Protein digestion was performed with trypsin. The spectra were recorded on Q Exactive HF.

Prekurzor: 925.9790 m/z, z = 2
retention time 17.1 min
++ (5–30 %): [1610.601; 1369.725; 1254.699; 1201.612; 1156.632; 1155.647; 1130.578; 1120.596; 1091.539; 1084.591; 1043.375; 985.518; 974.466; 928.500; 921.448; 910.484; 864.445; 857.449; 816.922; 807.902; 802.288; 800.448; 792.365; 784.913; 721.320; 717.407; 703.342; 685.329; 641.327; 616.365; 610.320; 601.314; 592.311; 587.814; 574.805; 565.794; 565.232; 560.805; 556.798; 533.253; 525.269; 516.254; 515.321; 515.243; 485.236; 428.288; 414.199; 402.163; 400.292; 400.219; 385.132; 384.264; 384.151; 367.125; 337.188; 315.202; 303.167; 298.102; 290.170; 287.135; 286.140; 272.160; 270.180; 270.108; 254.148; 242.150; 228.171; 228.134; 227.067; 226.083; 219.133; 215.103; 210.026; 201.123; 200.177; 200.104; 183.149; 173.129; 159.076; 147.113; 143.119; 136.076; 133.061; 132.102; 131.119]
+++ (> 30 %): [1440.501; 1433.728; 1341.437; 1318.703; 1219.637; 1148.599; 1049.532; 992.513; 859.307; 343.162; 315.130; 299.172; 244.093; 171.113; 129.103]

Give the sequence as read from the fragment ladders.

With m/z 925.9790 and charge 2+, the precursor has a neutral mass of 1849.943 Da.

y ions in order from the C-terminus, measured from water plus a proton (19.018):
y1 132.102: +113.084 = L/I
y2 219.133: +87.031 = S
y3 290.170: +71.037 = A
y5 533.253: +243.083 = a gap, perhaps D + Q, or E + N, or G + W
Last y ion to whole peptide (MH+): 1317.70 = a gap, left open

In the b series, reading runs from the N-terminus and begins at a proton (1.007):
b2 228.171: +227.164 = a gap, perhaps K + V
b3 315.202: +87.031 = S
b4 428.288: +113.086 = L/I
b5 515.321: +87.033 = S
b6 616.365: +101.044 = T
b7 717.407: +101.042 = T
b8 864.445: +147.038 = M(+15.99)
b? 992.513: +128.068 = a gap, perhaps Q, or A + G
b? 1049.532: +57.019 = G
b? 1148.599: +99.067 = V
b? 1219.637: +71.038 = A
b? 1318.703: +99.066 = V
b? 1433.728: +115.025 = D

b 1433.728 plus y 290.170 differs from the neutral mass plus two protons by 128.06 = Q

Reading, N- to C-terminus: <gap 227.164>SLSTTM[Oxidation]<gap 128.068>GVAVDQASL (unresolved stretches are given as masses). Read L as L or I.

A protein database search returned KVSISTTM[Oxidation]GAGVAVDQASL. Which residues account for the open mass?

KV weighs 227.163, for the gap of 227.164.
GA weighs 128.059, for the gap of 128.068.
Whole peptide: calculated 1849.946 Da, measured 1849.943.

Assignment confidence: firm, 99%
Matched peaks: 132.10 -> y1+, 219.13 -> y2+, 290.17 -> y3+, 533.25 -> y5+, 228.17 -> b2+, 315.20 -> b3+, 428.29 -> b4+, 515.32 -> b5+, 616.37 -> b6+, 717.41 -> b7+, 864.45 -> b8+, 992.51 -> b10+, 1049.53 -> b11+, 525.27 -> b11++, 1148.60 -> b12+, 574.81 -> b12++, 1219.64 -> b13+, 610.32 -> b13++, 1318.70 -> b14+, 1433.73 -> b15+, 816.92 -> b17++, 201.12 -> y2-H2O+, 272.16 -> y3-H2O+, 400.22 -> y4-H2O+, 515.24 -> y5-H2O+, 800.45 -> b8-CH4SO+, 516.25 -> b11-H2O++, 1130.58 -> b12-H2O+, 565.79 -> b12-H2O++, 1201.61 -> b13-H2O+, 601.31 -> b13-H2O++, 1254.70 -> b14-CH4SO+, 1369.73 -> b15-CH4SO+, 807.90 -> b17-H2O++, 200.18 -> a2+, 400.29 -> a4+, 228.13 -> internal-AGV, 270.18 -> internal-VAV, 286.14 -> internal-AVD, 287.14 -> internal-QAS, 299.17 -> internal-AGVA, 315.13 -> internal-DQA, 343.16 -> internal-VDQ, 402.16 -> internal-DQAS, 414.20 -> internal-AVDQ